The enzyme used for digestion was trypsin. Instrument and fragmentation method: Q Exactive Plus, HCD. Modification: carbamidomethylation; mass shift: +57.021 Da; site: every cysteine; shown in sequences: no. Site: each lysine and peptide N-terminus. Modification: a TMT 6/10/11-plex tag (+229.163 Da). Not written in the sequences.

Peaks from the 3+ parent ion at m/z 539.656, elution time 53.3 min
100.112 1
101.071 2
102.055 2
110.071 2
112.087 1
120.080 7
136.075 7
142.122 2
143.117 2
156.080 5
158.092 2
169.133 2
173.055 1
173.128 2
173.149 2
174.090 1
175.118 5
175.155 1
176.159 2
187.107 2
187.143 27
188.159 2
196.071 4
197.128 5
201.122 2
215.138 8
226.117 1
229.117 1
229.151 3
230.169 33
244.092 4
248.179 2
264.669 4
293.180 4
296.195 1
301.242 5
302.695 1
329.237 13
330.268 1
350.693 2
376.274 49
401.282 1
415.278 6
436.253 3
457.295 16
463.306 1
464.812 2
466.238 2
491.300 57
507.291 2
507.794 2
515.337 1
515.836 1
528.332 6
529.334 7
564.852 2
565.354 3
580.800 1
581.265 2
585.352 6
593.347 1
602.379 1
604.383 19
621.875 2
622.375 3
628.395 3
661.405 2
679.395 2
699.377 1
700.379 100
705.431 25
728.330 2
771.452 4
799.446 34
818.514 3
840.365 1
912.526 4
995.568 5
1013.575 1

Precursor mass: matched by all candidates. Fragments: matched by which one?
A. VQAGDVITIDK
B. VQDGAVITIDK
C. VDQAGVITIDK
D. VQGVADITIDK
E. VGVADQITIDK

Option A: VQAGDVITIDK. Count the b and y ions that match: 14 for A, 12 for B, 11 for C, 11 for D and 10 for E.

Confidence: very high, 99%
Explained peaks: imm. Q at 101.07, GD internal at 173.06, IT-CO internal at 187.14, IT-H2O internal at 197.13, ID-CO internal at 201.12, IT internal at 215.14, ID internal at 229.12, intact tag at 230.17, AGD internal at 244.09, a1 at 301.24, y3²⁺ at 302.70, b1 at 329.24, y1 at 376.27, b2 at 457.30, y2 at 491.30, b3 at 528.33, b4 at 585.35, y3 at 604.38, b5 at 700.38, y4 at 705.43, a6 at 771.45, b6 at 799.45, y5 at 818.51, b7 at 912.53, b8-H2O at 995.57, b8 at 1013.58